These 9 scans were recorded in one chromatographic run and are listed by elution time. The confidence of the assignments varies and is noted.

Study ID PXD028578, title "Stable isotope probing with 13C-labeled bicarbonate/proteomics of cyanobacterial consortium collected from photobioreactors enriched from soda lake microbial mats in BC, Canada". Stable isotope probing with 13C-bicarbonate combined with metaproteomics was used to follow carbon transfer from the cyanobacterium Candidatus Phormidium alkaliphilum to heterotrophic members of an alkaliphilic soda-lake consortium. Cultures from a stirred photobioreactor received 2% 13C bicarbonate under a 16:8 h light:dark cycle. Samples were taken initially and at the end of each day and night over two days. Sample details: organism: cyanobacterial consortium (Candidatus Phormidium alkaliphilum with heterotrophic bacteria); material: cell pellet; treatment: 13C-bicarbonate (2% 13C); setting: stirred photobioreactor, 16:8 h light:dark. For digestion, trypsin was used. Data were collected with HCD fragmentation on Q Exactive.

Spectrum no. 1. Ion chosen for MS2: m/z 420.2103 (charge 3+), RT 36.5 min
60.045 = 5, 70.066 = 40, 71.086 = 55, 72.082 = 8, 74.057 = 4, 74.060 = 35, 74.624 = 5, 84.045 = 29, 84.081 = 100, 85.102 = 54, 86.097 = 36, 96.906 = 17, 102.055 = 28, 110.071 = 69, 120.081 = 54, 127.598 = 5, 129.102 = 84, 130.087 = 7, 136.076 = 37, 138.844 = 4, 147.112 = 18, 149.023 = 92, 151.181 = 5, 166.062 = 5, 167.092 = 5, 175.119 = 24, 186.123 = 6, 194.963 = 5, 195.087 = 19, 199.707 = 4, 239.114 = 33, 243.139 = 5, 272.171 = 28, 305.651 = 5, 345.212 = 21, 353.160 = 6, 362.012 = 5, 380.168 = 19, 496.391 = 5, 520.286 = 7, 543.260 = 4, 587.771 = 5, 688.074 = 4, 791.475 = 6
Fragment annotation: 70.066 imm. P, 74.060 a1, 84.045 imm. E-H2O, 84.081 imm. K-NH3, 102.055 imm. E, 110.071 imm. H, 120.081 imm. F, 175.119 y1, 239.114 b2, 272.171 y2, 305.651 b5²⁺, 353.160 b3, 520.286 y4
Peptide call: THNKEETFPR
How sure: likely

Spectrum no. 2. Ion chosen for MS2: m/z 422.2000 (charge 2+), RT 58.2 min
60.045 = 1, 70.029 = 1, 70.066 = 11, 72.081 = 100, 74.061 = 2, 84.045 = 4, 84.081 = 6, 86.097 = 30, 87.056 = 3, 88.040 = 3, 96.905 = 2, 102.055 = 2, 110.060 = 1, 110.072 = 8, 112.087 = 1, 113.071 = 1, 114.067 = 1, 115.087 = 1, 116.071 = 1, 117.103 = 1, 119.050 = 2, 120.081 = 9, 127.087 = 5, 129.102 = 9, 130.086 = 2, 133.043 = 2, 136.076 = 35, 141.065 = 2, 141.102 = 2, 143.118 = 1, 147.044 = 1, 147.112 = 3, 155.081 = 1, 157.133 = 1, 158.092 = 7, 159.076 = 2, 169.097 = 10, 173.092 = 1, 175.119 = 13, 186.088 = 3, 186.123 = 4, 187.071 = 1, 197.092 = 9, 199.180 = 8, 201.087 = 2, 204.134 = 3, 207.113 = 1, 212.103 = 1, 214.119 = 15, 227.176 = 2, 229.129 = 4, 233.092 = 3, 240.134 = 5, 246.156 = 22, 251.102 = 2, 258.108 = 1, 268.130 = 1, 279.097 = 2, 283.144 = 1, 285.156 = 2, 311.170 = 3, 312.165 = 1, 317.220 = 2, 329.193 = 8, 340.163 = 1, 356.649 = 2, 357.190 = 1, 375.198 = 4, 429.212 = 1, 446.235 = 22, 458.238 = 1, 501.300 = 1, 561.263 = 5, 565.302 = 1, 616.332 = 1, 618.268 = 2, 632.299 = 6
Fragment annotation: 70.066 imm. P, 84.045 imm. E-H2O, 87.056 imm. N, 88.040 a1, 102.055 imm. E, 112.087 imm. R-NH3, 158.092 y1-NH3, 159.076 a2, 175.119 y1, 187.071 b2, 229.129 y2-NH3, 246.156 y2, 357.190 y3-H2O, 375.198 y3, 429.212 y4-NH3, 446.235 y4
Peptide call: DANPAEAR
How sure: likely

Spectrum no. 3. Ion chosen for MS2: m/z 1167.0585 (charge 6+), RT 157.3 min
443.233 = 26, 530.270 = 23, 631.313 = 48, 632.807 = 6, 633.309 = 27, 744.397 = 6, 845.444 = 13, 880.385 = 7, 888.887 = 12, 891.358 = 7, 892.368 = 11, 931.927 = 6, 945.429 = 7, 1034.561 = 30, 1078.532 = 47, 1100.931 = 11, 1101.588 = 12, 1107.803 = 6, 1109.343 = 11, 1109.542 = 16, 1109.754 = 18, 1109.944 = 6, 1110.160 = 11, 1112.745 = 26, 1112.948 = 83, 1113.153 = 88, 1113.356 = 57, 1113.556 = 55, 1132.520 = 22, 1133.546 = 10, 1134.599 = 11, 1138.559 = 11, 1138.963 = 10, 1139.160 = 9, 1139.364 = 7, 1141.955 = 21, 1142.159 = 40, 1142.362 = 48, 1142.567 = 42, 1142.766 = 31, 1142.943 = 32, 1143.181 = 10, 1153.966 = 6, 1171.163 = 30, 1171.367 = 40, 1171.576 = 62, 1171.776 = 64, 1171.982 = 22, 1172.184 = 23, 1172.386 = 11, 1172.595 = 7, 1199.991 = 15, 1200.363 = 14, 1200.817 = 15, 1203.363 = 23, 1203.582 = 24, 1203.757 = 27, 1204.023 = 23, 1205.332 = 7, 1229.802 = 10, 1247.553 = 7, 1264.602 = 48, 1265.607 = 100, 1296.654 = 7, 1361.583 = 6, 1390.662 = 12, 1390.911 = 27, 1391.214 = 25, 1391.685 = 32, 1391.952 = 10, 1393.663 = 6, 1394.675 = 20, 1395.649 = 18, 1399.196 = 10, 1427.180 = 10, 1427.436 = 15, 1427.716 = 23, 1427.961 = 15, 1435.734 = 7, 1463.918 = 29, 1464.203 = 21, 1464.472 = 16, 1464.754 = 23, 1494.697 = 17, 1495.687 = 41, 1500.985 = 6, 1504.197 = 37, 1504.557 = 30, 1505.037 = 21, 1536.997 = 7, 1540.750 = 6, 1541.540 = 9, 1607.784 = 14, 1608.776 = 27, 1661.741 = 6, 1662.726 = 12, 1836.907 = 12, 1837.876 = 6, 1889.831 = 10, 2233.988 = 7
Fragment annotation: no assignments
Peptide call: unidentified

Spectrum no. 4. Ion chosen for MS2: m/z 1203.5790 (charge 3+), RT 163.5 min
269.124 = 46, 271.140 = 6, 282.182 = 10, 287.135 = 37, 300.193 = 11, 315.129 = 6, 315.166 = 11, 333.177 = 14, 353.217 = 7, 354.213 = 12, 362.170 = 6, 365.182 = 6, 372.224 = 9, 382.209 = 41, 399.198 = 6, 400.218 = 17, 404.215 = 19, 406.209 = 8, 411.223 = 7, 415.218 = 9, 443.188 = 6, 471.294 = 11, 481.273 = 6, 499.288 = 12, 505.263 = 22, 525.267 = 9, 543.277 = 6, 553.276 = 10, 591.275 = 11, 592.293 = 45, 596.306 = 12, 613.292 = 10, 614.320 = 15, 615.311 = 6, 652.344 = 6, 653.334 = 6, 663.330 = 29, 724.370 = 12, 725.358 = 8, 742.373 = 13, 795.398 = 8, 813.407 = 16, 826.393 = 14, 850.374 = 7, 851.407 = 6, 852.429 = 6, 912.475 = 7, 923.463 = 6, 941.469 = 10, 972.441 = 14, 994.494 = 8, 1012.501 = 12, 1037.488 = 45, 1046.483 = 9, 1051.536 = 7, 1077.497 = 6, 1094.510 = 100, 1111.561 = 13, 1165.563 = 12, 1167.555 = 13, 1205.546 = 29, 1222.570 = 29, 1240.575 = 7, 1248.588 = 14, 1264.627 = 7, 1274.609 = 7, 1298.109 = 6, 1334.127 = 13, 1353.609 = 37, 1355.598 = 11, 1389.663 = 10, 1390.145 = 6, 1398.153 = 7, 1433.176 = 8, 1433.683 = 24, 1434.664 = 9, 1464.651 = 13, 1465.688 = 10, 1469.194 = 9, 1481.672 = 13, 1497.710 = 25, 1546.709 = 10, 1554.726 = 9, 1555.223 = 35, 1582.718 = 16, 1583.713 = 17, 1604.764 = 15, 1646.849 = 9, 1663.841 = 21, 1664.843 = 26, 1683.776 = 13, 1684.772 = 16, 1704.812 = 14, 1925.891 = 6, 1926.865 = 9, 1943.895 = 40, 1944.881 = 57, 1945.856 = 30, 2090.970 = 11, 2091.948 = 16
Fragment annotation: no assignments
Peptide call: unassigned

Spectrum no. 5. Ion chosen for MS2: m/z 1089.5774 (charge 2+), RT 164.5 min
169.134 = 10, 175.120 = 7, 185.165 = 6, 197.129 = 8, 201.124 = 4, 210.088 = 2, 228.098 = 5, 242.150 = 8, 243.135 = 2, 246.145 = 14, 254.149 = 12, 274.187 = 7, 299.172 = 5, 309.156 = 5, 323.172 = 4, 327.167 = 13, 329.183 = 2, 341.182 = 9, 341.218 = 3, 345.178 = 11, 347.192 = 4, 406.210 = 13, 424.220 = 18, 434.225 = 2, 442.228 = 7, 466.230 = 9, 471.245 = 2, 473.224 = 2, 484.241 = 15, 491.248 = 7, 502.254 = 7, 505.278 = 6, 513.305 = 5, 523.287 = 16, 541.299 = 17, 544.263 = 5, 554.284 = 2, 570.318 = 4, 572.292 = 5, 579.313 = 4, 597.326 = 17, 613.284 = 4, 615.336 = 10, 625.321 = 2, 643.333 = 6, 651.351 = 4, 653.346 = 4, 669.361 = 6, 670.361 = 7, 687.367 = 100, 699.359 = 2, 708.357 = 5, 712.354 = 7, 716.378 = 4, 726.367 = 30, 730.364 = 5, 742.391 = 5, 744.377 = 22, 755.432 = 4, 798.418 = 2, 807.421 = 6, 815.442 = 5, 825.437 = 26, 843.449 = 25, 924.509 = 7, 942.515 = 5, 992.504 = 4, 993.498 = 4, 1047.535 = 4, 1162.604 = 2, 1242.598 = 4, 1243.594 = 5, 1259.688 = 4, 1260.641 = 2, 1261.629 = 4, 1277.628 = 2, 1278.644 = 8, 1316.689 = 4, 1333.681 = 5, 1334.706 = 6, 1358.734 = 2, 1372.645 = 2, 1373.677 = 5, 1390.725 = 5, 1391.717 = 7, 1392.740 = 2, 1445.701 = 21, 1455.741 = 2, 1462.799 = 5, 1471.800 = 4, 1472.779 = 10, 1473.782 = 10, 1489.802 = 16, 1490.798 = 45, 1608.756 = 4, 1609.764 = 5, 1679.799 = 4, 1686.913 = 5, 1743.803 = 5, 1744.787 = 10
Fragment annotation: no assignments
Peptide call: no confident match

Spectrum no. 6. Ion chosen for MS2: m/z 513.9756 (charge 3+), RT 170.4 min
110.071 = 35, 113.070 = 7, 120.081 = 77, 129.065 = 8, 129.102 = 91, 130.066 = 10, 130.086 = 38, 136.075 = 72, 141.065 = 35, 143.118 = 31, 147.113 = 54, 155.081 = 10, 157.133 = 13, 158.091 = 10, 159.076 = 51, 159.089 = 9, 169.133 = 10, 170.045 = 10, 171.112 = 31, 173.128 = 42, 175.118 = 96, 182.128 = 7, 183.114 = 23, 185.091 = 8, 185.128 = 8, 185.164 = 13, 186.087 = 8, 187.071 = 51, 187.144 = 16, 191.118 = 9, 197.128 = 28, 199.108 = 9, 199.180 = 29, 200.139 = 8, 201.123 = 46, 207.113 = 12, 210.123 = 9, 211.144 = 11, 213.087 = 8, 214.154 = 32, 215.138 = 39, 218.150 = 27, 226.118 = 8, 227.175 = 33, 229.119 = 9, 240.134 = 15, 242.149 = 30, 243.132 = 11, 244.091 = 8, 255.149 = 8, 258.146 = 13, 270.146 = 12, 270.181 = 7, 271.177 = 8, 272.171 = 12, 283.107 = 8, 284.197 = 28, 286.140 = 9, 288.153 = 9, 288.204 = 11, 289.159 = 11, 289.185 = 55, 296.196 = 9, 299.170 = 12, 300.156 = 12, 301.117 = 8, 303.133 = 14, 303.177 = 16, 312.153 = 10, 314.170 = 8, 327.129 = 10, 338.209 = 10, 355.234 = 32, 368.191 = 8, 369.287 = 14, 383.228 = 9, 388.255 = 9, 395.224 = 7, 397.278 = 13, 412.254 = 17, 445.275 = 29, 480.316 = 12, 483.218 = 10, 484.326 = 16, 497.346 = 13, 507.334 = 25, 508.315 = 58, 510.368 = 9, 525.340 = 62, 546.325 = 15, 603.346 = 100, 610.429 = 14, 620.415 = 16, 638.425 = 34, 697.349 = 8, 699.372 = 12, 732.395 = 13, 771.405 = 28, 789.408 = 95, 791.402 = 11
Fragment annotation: no assignments
Peptide call: not identified

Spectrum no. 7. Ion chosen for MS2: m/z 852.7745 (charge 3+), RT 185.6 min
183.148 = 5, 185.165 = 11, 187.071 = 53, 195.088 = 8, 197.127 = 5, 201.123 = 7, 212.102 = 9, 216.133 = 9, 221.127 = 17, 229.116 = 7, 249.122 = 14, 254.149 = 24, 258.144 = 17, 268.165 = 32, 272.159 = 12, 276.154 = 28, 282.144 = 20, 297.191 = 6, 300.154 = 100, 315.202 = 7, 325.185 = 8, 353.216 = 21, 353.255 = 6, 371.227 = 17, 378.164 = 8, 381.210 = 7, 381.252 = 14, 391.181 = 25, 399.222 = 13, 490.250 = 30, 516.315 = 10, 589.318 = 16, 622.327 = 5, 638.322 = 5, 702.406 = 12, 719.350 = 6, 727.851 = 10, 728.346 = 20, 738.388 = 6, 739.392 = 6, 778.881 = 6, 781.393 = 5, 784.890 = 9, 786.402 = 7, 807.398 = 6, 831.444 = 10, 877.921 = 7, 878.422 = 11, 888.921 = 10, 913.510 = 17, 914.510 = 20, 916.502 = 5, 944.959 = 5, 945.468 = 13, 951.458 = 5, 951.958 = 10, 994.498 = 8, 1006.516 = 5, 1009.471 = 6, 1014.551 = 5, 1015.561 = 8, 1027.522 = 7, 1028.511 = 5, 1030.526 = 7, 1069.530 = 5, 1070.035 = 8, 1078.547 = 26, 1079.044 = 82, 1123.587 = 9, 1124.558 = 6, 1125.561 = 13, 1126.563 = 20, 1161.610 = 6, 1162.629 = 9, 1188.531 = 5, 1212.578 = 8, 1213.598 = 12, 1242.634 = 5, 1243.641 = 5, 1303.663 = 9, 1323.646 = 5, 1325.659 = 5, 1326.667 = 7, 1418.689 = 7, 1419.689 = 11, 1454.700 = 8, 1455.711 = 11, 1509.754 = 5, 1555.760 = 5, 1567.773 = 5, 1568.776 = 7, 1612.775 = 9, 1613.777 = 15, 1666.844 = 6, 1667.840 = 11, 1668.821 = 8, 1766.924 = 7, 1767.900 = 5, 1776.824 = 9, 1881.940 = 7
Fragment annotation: no assignments
Peptide call: no peptide assigned

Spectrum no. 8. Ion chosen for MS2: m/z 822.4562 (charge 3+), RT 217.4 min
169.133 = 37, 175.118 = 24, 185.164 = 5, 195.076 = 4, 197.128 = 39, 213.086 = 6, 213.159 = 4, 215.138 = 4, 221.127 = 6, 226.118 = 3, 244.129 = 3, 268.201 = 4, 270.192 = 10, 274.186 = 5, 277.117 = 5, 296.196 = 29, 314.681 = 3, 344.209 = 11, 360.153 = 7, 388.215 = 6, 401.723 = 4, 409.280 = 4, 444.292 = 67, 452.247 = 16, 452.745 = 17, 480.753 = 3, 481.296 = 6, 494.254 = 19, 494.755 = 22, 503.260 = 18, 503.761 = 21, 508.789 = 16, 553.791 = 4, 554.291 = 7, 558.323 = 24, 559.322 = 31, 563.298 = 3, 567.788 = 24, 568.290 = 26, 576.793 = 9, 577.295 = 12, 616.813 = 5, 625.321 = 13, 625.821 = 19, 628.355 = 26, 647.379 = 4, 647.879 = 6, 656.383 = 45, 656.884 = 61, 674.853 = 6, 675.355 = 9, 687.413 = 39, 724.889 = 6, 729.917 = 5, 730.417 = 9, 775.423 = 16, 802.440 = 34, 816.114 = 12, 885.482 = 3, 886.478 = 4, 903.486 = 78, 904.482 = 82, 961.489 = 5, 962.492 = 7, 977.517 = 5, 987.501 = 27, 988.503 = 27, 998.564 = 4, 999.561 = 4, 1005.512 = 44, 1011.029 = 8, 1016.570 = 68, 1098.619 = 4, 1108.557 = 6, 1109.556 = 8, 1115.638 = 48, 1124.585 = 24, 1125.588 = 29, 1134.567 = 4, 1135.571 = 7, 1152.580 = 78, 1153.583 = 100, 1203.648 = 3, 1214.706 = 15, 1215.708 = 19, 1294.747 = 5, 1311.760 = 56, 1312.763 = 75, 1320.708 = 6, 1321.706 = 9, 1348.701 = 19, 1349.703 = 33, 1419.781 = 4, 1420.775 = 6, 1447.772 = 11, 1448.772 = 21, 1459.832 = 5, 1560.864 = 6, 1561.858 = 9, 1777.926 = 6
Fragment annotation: no assignments
Peptide call: unassigned

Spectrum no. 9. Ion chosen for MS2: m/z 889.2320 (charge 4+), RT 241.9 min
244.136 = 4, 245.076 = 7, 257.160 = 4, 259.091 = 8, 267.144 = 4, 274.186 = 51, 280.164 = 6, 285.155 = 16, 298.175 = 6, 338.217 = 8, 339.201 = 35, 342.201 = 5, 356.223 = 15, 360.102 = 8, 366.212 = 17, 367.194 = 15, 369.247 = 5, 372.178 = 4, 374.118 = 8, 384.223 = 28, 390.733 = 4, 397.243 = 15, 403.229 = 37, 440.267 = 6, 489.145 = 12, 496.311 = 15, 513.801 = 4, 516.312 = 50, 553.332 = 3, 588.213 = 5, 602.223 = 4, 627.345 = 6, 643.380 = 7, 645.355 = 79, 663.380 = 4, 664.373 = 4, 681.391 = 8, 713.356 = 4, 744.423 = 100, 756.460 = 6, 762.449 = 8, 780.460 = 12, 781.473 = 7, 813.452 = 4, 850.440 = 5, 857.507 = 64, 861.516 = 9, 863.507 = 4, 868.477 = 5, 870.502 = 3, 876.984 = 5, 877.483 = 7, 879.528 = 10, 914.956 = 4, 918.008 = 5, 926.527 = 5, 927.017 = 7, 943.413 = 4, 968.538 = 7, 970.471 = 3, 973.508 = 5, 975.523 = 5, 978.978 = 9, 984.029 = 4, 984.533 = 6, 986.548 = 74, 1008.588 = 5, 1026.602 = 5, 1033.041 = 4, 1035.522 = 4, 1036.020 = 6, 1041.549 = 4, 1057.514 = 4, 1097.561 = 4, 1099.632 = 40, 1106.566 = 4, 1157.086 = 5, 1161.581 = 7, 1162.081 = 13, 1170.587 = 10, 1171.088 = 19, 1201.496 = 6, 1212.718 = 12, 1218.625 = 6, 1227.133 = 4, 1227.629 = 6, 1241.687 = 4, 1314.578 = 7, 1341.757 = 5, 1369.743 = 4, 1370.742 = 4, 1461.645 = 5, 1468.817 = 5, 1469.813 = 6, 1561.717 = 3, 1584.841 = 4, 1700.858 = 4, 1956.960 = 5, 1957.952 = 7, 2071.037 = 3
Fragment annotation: no assignments
Peptide call: not identified